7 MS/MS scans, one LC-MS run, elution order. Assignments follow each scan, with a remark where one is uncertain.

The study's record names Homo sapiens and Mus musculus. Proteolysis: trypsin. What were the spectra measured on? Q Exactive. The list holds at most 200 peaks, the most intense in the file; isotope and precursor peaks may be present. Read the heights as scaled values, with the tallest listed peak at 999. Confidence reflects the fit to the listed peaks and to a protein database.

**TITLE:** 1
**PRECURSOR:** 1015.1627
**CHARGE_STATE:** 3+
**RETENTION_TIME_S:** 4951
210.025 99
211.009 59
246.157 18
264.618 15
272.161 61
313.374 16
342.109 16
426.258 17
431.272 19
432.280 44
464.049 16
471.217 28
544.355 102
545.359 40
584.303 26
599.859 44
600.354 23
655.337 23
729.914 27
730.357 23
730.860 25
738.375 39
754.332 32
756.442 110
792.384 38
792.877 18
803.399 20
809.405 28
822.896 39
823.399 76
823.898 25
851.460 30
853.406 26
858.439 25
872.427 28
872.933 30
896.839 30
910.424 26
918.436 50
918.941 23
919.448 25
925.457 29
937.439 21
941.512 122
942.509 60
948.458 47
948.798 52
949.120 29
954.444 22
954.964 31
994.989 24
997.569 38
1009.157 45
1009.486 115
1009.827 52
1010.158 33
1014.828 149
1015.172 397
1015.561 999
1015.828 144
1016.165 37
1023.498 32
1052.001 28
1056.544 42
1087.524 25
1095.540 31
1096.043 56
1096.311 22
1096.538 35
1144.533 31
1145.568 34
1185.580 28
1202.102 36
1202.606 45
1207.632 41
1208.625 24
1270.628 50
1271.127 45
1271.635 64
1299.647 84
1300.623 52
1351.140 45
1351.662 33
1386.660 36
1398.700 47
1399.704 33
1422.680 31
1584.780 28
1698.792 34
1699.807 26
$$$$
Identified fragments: 246.157 is y2 +AR | 431.272 is y4 +GK | 544.355 is y5 +L | 756.442 is y7 +PD | 941.512 is y9 +GQ | 1056.544 is y10 +D | 1185.580 is y11 +E | 1300.623 is y12 +N(deam) | 1584.780 is y15 +GQV | 954.444 is y18++ +AHD | 1096.043 is y21++ +GLL | 1145.568 is y22++ +V | 1351.140 is y25++ +C(cam)HN | 1386.660 is y26++ +A | 948.458 is y27+++ +A | 272.161 is b3 +SIA | 754.332 is b7 | 853.406 is b8 +V | 910.424 is b9 +G | 1023.498 is b10 +L | 1207.632 is b12 +LA | 730.357 is b14++ +HD | 822.896 is b16++ +GQ | 872.427 is b17++ +V | 1052.001 is b20++ +N(deam)ED | 1144.533 is b22++ +GQ | 1087.524 is y21-NH3++ | 1009.157 is parent-H2O+++ | 1009.486 is parent-NH3+++ | 545.359 is y5 isotope | 730.860 is b14++ isotope | 823.399 is b16++ isotope | 823.898 is b16++ 2nd isotope | 872.933 is b17++ isotope | 942.509 is y9 isotope | 948.798 is y27+++ isotope | 1009.827 is parent-NH3+++ isotope | 1010.158 is parent-NH3+++ 2nd isotope | 1096.538 is y21++ isotope | 1208.625 is b12 isotope
Possible sequences:
1. SIAAC(cam)HNVGLLAHDGQVN(deam)EDGQPDLGKAR [65%]
2. SIAAC(cam)HNVGLLAHDGQVNEDGQPDLGKAR isolated at M+1 [20%]
3. SIAAC(cam)HNVGLLAHDGQ(deam)VNEDGQPDLGKAR [10%]

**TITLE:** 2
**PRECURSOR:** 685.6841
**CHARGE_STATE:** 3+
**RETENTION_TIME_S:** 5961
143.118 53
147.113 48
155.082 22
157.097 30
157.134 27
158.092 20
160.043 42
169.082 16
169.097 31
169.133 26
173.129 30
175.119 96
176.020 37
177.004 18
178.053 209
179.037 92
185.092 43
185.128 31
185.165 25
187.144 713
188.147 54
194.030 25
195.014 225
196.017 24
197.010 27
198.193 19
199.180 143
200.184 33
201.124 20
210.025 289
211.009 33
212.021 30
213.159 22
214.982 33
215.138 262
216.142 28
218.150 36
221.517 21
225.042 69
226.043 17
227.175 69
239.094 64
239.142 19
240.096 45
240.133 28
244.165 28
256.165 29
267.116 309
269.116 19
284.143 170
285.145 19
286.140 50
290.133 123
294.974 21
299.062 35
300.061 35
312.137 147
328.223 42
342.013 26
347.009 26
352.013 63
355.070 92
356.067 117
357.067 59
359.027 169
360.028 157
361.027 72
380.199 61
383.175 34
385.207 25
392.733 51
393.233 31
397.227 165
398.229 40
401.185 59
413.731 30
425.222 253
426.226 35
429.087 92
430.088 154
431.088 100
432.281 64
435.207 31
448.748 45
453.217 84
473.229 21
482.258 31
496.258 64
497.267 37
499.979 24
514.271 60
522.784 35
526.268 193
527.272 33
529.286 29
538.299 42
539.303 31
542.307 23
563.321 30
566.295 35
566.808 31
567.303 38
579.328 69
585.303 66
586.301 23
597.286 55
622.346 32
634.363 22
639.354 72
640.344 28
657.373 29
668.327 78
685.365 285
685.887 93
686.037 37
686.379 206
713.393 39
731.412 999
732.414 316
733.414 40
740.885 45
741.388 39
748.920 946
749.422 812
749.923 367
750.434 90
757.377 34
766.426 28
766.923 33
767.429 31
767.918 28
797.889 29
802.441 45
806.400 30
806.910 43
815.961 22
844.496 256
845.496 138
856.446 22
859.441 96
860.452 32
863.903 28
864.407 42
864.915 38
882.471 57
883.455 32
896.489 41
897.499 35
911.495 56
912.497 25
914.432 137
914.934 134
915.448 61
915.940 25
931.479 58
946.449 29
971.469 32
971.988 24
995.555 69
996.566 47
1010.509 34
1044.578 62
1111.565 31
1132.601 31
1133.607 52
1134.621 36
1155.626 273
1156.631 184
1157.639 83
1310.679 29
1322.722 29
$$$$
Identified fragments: 175.119 is y1 +R | 538.299 is y4 +YTV | 882.471 is y7 +TKD | 995.555 is y8 +L | 1132.601 is y9 +H | 566.808 is y9++ | 740.885 is y12++ +YNA | 806.400 is y13++ +M | 863.903 is y14++ +D | 914.432 is y15++ +T | 227.175 is b2 +LL | 328.223 is b3 +T | 158.092 is y1-NH3 | 797.889 is y13-NH3++ | 199.180 is a2 | 200.184 is a2 isotope | 539.303 is y4 isotope | 741.388 is y12++ isotope | 864.407 is y14++ isotope | 864.915 is y14++ 2nd isotope | 914.934 is y15++ isotope | 996.566 is y8 isotope | 1133.607 is y9 isotope | 1134.621 is y9 2nd isotope
Possible sequences:
1. LLTDMYNAHLTKDYTVR isolated at M+1 [90%]
Chemical formula: C91H144N24O28S | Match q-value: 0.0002

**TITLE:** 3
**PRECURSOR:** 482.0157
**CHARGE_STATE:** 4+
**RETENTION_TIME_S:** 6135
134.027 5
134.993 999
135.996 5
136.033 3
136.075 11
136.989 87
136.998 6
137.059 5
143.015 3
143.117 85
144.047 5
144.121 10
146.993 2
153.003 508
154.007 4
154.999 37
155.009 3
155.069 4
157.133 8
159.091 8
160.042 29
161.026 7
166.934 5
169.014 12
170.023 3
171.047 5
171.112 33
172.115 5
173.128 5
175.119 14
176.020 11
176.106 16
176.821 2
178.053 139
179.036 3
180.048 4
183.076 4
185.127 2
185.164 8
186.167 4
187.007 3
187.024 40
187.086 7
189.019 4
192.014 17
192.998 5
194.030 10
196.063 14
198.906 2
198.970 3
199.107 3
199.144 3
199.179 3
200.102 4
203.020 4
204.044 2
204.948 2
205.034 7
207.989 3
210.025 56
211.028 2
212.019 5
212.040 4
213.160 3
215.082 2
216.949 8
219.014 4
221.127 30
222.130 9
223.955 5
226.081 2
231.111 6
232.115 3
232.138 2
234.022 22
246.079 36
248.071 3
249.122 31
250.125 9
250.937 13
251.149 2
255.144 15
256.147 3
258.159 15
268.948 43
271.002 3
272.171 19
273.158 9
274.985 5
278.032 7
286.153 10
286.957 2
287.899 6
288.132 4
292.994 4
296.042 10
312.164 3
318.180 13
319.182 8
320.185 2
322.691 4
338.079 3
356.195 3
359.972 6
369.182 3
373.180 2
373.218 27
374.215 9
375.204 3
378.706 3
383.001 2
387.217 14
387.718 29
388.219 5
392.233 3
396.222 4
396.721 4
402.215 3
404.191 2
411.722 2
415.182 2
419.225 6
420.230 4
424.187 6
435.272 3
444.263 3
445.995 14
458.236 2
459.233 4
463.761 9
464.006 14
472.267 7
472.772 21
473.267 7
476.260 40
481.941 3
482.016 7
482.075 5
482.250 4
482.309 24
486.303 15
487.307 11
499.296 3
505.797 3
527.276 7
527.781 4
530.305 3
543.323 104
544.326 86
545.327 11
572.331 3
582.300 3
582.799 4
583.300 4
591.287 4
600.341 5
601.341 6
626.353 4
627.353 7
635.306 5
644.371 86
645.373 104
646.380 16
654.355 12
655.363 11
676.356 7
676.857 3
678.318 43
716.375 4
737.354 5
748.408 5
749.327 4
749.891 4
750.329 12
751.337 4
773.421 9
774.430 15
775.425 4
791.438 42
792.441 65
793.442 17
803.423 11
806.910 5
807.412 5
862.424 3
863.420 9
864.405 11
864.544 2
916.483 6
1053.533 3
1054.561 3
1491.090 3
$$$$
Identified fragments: none
Possible sequences: no confident match

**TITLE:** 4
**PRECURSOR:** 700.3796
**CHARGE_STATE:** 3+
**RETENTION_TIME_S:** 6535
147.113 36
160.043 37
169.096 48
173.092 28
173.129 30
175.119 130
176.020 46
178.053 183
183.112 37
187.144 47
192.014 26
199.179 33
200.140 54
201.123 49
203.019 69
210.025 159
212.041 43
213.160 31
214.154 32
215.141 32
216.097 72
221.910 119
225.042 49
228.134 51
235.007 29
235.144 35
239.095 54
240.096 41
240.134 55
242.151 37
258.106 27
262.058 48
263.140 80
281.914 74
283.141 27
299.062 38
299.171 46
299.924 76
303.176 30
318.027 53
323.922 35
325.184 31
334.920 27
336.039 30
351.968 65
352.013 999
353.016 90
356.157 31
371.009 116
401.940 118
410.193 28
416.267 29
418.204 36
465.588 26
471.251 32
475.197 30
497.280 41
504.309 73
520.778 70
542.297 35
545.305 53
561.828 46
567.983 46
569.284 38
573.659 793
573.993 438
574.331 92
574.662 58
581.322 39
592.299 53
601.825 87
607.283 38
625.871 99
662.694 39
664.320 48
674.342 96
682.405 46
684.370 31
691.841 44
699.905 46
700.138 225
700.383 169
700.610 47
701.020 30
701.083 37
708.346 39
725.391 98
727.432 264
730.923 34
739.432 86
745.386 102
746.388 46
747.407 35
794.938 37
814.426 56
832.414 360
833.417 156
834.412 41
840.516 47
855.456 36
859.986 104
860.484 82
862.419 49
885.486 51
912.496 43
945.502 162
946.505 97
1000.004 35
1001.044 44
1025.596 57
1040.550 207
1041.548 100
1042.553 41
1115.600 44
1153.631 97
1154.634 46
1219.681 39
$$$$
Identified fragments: 175.119 is y1 +R | 303.176 is y2 +Q | 416.267 is y3 +L | 545.305 is y4 +E | 674.342 is y5 +E | 745.386 is y6 +A | 832.414 is y7 +S | 945.502 is y8 +L | 1115.600 is y10 +GI | 542.297 is b5 | 912.496 is b8 +LQE | 1040.550 is b10 +AG | 520.778 is b10++ | 1153.631 is b11 +I | 169.096 is b2-H2O | 240.134 is b3-H2O | 263.140 is b5-NH3++ | 242.151 is internal-AGI | 746.388 is y6 isotope | 833.417 is y7 isotope | 946.505 is y8 isotope | 1041.548 is b10 isotope | 1042.553 is b10 2nd isotope | 1154.634 is b11 isotope
Possible sequences:
1. VSAQRLQEAGILSAEELQR isolated at M+1 [99%]
Chemical formula: C88H152N28O31 | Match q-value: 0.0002

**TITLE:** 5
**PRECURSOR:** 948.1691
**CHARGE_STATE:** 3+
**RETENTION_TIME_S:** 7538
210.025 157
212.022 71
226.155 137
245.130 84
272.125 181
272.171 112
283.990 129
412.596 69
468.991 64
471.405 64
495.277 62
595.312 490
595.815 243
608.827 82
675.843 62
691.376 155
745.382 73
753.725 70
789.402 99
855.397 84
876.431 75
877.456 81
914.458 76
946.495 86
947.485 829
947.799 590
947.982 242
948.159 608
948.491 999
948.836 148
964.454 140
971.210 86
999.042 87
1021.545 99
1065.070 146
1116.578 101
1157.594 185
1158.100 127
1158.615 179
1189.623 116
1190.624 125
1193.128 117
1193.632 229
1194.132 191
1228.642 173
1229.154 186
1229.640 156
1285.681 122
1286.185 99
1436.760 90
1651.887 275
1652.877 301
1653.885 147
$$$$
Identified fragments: 691.376 is y6 | 964.454 is y9 +SAD | 1189.623 is y11 +PK | 595.312 is y11++ | 1157.594 is y21++ | 1193.128 is y22++ +A | 1228.642 is y23++ +A | 272.125 is b3 +GDV | 1651.887 is b16 | 595.815 is y11++ isotope | 1158.100 is y21++ isotope | 1190.624 is y11 isotope | 1193.632 is y22++ isotope | 1194.132 is y22++ 2nd isotope | 1229.154 is y23++ isotope | 1652.877 is b16 isotope | 1653.885 is b16 2nd isotope
Possible sequences:
1. GDVLAAWSGIRPLVTDPKSADTQSISR isolated at M+2 [90%]
Chemical formula: C123H202N36O41 | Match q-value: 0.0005

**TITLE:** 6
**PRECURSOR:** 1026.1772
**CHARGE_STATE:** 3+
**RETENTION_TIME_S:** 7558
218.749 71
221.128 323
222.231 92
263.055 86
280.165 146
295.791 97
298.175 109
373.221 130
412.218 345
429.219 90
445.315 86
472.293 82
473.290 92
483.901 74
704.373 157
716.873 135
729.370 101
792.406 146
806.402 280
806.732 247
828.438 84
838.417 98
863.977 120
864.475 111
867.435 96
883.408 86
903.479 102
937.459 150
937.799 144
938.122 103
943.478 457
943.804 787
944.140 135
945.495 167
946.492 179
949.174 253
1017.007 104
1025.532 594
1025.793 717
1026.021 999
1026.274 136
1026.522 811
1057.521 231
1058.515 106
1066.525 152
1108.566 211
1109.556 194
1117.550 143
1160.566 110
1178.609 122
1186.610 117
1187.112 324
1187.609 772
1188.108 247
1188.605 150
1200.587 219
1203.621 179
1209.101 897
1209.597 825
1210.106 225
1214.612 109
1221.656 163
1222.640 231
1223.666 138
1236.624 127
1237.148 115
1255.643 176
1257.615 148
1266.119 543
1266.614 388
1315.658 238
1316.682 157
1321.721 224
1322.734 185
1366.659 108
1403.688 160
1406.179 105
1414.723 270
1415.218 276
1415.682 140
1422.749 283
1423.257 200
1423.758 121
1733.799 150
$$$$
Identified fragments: 445.315 is y4 | 903.479 is y8 | 1203.621 is y11 +GDK | 1403.688 is y13 +AE | 867.435 is y16++ +CQV | 1066.525 is y20++ | 1160.566 is y22++ +ST | 1209.101 is y23++ +P | 1266.119 is y24++ +N | 1315.658 is y25++ +V | 1414.723 is y27++ +PT | 943.478 is y27+++ | 1186.610 is y11-NH3 | 1057.521 is y20-H2O++ | 1200.587 is y23-NH3++ | 1257.615 is y24-NH3++ | 1406.179 is y27-NH3++ | 429.219 is b4-H2O | 221.128 is a2 | 280.165 is internal-PTV-H2O | 298.175 is internal-PTV | 412.218 is internal-PTVN | 943.804 is y27+++ isotope | 944.140 is y27+++ 2nd isotope | 1209.597 is y23++ isotope | 1210.106 is y23++ 2nd isotope | 1266.614 is y24++ isotope | 1415.218 is y27++ isotope
Possible sequences:
1. TFPTVNPSTGEVICQVAEGDKEDVDKAVK [90%]
Chemical formula: C132H214N34O48S | Precursor mass error: +0.9 ppm | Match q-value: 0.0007

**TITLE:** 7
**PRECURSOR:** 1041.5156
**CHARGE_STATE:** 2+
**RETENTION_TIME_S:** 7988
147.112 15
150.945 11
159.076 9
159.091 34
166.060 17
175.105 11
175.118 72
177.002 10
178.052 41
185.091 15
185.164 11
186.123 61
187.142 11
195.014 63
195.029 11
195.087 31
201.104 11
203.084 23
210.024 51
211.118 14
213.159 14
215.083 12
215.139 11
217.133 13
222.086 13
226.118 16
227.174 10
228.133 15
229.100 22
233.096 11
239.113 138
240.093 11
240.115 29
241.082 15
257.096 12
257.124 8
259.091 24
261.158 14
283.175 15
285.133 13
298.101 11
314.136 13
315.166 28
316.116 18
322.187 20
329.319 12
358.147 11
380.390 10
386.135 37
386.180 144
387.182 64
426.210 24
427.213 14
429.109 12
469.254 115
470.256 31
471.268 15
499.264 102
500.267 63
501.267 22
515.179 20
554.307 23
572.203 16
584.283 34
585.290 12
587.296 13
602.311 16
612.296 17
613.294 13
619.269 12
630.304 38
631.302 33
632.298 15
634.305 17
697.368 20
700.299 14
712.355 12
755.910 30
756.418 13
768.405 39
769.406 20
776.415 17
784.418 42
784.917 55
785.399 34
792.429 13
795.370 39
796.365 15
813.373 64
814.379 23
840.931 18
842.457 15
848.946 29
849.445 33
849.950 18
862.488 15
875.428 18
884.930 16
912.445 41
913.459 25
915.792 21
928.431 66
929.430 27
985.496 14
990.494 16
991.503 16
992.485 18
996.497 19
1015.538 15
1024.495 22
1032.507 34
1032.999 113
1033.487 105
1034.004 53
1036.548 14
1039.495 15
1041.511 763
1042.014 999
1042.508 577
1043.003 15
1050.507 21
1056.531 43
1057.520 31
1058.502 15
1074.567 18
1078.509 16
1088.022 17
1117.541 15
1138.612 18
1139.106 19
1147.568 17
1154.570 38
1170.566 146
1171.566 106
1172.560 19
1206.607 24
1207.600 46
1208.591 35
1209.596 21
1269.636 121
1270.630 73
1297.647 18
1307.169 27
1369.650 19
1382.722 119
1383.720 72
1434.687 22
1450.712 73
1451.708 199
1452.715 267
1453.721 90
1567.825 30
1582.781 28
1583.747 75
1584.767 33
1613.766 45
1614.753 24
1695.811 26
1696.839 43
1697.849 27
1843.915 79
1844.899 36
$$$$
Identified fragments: 175.118 is y1 +R | 322.187 is y2 +F | 469.254 is y3 +F | 584.283 is y4 +D | 697.368 is y5 +L | 768.405 is y6 +A | 928.431 is y7 +C(cam) | 1056.531 is y8 +K | 1170.566 is y9 +N | 1269.636 is y10 +V | 1382.722 is y11 +L | 755.910 is y12++ +K | 1567.825 is y13 +G | 784.418 is y13++ | 848.946 is y14++ +E | 257.096 is b2 +C(pyrocam)L | 386.135 is b3 +E | 515.179 is b4 +E | 572.203 is b5 +G | 700.299 is b6 +K | 813.373 is b7 +L | 912.445 is b8 +V | 1154.570 is b10 +NK | 1613.766 is b14 | 1039.495 is y8-NH3 | 795.370 is b7-H2O | 229.100 is a2 | 358.147 is a3 | 1032.507 is parent-H2O++ | 1032.999 is parent-NH3++ | 1041.511 is parent++ | 315.166 is internal-EGK | 470.256 is y3 isotope | 585.290 is y4 isotope | 756.418 is y12++ isotope | 769.406 is y6 isotope | 784.917 is y13++ isotope | 814.379 is b7 isotope | 849.445 is y14++ isotope | 849.950 is y14++ 2nd isotope | 929.430 is y7 isotope | 1042.014 is parent++ isotope | 1042.508 is parent++ 2nd isotope | 1043.003 is parent++ 3rd isotope | 1171.566 is y9 isotope | 1172.560 is y9 2nd isotope | 1270.630 is y10 isotope | 1383.720 is y11 isotope
Possible sequences:
1. C(pyrocam)LEEGKLVNKC(cam)ALDFFR [70%]